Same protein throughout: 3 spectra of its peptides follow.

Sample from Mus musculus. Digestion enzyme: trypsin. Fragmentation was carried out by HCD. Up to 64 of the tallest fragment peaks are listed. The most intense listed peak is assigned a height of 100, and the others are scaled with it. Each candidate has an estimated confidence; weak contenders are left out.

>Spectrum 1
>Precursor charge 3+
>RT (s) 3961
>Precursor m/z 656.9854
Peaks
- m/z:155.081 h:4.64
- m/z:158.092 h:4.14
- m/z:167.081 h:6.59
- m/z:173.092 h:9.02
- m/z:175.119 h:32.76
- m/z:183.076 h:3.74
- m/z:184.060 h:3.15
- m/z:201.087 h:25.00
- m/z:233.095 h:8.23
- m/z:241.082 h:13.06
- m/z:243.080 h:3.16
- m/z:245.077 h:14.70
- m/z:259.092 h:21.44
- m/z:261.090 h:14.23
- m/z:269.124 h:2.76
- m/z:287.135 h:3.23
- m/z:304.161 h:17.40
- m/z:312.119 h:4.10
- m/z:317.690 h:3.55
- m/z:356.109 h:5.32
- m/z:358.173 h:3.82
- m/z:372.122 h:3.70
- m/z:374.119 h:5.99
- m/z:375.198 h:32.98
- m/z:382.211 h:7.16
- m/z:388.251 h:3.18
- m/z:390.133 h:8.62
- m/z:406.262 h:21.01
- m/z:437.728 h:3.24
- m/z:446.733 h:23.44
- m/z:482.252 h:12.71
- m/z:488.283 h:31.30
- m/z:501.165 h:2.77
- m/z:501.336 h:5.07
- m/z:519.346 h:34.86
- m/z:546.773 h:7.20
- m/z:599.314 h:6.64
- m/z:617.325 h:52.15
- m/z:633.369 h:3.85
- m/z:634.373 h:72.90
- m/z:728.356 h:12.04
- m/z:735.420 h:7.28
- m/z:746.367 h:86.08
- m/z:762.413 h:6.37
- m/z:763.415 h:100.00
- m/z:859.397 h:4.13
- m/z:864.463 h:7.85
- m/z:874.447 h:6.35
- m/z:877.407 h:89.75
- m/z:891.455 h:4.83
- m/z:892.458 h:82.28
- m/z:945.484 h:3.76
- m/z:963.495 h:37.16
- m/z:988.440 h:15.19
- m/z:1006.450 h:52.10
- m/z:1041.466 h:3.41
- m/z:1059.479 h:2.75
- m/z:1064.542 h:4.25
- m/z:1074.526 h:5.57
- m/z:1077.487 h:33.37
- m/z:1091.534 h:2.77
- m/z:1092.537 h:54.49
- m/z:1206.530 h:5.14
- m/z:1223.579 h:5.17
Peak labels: 175.119 is y1; 304.161 is y2; 375.198 is y3; 488.283 is y4; 617.325 is y5; 746.367 is y6; 877.407 is y7; 1006.450 is y8; 1077.487 is y9; 1206.530 is y10; 406.262 is b1; 519.346 is b2; 634.373 is b3; 763.415 is b4; 892.458 is b5; 963.495 is b6; 1092.537 is b7; 1223.579 is b8; 158.092 is y1-NH3; 287.135 is y2-NH3; 358.173 is y3-NH3; 599.314 is y5-H2O; 728.356 is y6-H2O; 859.397 is y7-H2O; 988.440 is y8-H2O; 1059.479 is y9-H2O; 501.336 is b2-H2O; 874.447 is b5-H2O; 945.484 is b6-H2O; 1074.526 is b7-H2O; 735.420 is a4; 864.463 is a5; 1064.542 is a7; 173.092 is int EA-CO; 183.076 is int EA-H2O; 201.087 is int EA; 233.095 is int EM-CO; 241.082 is int EE-H2O; 243.080 is int EM-H2O; 245.077 is int DE; 259.092 is int EE; 261.090 is int EM; 356.109 is int DEE-H2O; 372.122 is int EME-H2O; 374.119 is int DEE; 390.133 is int EME
Possible sequences: {"(tmtpro)-TIDEEAEMEELAER": "99%"}

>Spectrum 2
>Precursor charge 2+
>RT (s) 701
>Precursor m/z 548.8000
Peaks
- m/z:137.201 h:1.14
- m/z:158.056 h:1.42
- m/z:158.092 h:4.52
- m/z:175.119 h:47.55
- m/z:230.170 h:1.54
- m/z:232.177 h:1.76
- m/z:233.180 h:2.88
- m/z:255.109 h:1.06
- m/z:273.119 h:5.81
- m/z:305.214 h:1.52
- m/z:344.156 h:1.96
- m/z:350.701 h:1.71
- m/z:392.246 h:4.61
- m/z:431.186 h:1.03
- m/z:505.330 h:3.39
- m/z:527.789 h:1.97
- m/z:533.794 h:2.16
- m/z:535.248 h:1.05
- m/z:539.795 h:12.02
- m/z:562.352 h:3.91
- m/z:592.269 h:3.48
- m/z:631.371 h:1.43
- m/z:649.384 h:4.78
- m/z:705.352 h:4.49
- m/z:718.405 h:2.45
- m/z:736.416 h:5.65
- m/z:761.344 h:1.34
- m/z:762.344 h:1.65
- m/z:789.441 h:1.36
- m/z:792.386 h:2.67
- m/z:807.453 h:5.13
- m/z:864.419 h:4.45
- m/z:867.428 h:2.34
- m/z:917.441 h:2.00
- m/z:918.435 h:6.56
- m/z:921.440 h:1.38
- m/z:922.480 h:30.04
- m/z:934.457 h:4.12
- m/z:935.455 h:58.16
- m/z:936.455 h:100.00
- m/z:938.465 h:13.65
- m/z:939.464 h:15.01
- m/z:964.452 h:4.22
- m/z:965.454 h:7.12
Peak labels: 175.119 is y1; 535.248 is y5; 592.269 is y6; 705.352 is y7; 392.246 is b1; 505.330 is b2; 562.352 is b3; 649.384 is b4; 736.416 is b5; 807.453 is b6; 922.480 is b7; 158.092 is y1-NH3; 273.119 is y2-NH3; 344.156 is y3-NH3; 431.186 is y4-NH3; 631.371 is b4-H2O; 718.405 is b5-H2O; 789.441 is b6-H2O; 539.795 is parent-H2O++; 305.214 is intact tag
Possible sequences: {"(tmtpro)-SLGSSADR": "99%"}

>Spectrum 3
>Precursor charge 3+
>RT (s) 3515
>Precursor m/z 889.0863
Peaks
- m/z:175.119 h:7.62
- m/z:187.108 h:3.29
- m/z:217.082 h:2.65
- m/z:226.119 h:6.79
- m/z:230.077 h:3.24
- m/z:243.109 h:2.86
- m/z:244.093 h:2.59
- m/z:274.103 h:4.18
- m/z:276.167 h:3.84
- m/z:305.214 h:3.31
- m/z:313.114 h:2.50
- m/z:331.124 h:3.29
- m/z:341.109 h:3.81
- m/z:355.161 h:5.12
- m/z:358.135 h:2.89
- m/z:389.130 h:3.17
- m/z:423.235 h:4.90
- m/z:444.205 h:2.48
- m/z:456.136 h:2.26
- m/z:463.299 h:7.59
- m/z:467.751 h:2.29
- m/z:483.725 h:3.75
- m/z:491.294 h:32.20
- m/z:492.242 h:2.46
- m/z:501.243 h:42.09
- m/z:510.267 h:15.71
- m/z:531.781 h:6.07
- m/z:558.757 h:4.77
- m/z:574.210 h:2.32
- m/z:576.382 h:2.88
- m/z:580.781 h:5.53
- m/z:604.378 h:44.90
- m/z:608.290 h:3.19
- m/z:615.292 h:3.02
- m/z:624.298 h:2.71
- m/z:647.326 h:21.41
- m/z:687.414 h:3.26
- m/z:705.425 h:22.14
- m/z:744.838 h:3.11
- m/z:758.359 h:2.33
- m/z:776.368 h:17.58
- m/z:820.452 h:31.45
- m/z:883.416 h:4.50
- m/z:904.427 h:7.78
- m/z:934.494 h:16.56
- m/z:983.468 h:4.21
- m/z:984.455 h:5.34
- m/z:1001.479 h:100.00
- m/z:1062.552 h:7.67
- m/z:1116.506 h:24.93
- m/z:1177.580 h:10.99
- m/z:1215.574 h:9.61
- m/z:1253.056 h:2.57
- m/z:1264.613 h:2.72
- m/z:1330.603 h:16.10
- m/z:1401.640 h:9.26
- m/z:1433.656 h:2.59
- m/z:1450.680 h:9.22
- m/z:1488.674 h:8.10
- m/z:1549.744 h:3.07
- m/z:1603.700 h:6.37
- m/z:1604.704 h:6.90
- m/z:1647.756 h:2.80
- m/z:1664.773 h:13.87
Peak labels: 175.119 is y1; 276.167 is y2; 423.235 is y3; 510.267 is y4; 647.326 is y5; 776.368 is y6; 904.427 is y7; 1001.479 is y8; 501.243 is y8++; 1116.506 is y9; 558.757 is y9++; 1215.574 is y10; 608.290 is y10++; 1330.603 is y11; 1401.640 is y12; 1488.674 is y13; 744.838 is y13++; 1603.700 is y14; 491.294 is b1; 604.378 is b2; 705.425 is b3; 820.452 is b4; 934.494 is b5; 1062.552 is b6; 1177.580 is b7; 1264.613 is b8; 1450.680 is b10; 1549.744 is b11; 1664.773 is b12; 758.359 is y6-H2O; 444.205 is y7-NH3++; 983.468 is y8-H2O; 984.455 is y8-NH3; 492.242 is y8-H2O++; 687.414 is b3-H2O; 1433.656 is b10-NH3; 1647.756 is b12-NH3; 463.299 is a1; 576.382 is a2; 883.416 is parent-NH3+++; 217.082 is int TD; 226.119 is int PQ; 230.077 is int DN; 243.109 is int NQ; 244.093 is int QD; 274.103 is int DSA; 313.114 is int TDN-H2O; 331.124 is int TDN; 355.161 is int PQE; 358.135 is int DNQ; 389.130 is int DSAD; 305.214 is intact tag; 1604.704 is y14 13C
Possible sequences: {"(tmtpro)-WITDNQDSADVDPQEHSFTR": "99%"}

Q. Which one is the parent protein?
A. HECT-type E3 ubiquitin transferase (Herc1, E9PZP8).